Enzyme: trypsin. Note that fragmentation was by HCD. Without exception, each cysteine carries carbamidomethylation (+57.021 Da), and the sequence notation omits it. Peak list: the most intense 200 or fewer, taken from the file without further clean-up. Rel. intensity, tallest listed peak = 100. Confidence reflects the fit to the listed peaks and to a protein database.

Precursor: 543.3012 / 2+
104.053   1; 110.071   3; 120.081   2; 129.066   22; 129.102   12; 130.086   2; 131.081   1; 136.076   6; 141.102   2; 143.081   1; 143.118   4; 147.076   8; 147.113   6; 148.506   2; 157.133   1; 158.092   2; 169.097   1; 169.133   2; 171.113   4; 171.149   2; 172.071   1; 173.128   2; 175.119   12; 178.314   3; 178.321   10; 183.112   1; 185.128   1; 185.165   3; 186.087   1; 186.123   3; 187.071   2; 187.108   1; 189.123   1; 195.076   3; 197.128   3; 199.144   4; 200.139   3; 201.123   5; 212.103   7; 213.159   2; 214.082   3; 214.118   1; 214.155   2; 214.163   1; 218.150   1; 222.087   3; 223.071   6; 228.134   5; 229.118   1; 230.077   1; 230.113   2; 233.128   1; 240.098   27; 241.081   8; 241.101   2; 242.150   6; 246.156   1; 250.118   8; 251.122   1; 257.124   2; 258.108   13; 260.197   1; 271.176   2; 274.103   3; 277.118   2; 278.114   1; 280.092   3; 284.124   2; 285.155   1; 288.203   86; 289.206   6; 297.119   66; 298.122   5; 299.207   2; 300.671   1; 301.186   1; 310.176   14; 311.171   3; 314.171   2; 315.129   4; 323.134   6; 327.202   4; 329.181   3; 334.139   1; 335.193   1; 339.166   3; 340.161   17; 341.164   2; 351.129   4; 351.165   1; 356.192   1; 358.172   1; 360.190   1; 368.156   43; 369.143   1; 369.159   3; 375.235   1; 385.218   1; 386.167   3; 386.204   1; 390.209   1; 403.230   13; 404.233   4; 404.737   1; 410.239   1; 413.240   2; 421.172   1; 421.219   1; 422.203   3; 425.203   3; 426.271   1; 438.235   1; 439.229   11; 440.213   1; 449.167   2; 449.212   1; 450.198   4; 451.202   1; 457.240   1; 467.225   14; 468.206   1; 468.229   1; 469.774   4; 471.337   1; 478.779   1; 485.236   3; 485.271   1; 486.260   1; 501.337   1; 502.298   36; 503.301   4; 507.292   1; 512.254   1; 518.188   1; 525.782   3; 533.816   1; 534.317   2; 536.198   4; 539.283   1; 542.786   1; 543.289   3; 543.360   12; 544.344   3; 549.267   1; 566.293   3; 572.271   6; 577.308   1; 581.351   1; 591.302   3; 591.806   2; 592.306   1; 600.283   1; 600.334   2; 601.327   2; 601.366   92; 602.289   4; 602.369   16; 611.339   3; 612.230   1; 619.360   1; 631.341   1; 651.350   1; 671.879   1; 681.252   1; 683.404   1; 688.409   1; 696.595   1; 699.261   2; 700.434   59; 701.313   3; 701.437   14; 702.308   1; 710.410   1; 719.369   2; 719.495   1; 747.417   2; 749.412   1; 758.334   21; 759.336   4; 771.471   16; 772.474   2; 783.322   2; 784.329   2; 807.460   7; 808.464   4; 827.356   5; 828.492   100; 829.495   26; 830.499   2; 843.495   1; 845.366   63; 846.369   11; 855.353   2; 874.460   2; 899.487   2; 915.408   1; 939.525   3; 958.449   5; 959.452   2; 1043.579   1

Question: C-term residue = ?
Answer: R = arginine.

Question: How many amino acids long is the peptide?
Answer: 10 amino acid residues.

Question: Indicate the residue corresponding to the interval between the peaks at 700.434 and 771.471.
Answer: The residue mass of alanine (A) is 71.037, which matches the gap of 71.037.

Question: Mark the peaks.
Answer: internal AV-CO = 143.118 | y1-NH3 = 158.092 | internal AV = 171.113 | internal VV-CO = 171.149 | y1 = 175.119 | internal QG = 186.087 | internal VV = 199.144 | internal DI-CO = 201.123 | internal GAV = 228.134 | internal DI = 229.118 | a2 = 230.113 | b2-H2O = 240.098 | b2-NH3 = 241.081 | b2-H2O iso1 = 241.101 | internal QGA = 257.124 | b2 = 258.108 | y2-NH3 = 271.176 | y2 = 288.203 | y2 iso1 = 289.206 | b3-H2O = 297.119 | b3-H2O iso1 = 298.122 | y5^2 = 301.186 | internal VVD = 314.171 | b3 = 315.129 | internal GAVV = 327.202 | internal QGAV = 356.192 | a4 = 358.172 | b4-H2O = 368.156 | b4-NH3 = 369.143 | b4-H2O iso1 = 369.159 | y3-H2O = 385.218 | b4 = 386.167 | y3-NH3 = 386.204 | y3 = 403.230 | y3 iso1 = 404.233 | internal VVVD = 413.240 | a5 = 457.240 | b5-H2O = 467.225 | b5-NH3 = 468.206 | b5-H2O iso1 = 468.229 | y9-H2O^2 = 469.774 | y9^2 = 478.779 | b5 = 485.236 | y4-NH3 = 485.271 | y4 = 502.298 | y4 iso1 = 503.301 | b6-H2O = 566.293 | y5 = 601.366 | y5 iso1 = 602.369 | y6-NH3 = 683.404 | y6 = 700.434 | y6 iso1 = 701.437 | y7 = 771.471 | y7 iso1 = 772.474 | y8 = 828.492 | y8 iso1 = 829.495 | y8 iso2 = 830.499 | y9-NH3 = 939.525

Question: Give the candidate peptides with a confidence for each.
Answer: EQGAVVVDIR
Assignment confidence: 0.99
Probably mixed in: GAISGEFDYK [z=2] - b2 = 129.066 | y1 = 147.113 | b3 = 242.150 | y2 = 310.176 | b4 = 329.181 | y3 = 425.203 | y4 = 572.271 | y5 = 701.313 | y6 = 758.334 | y7 = 845.366 | y8 = 958.449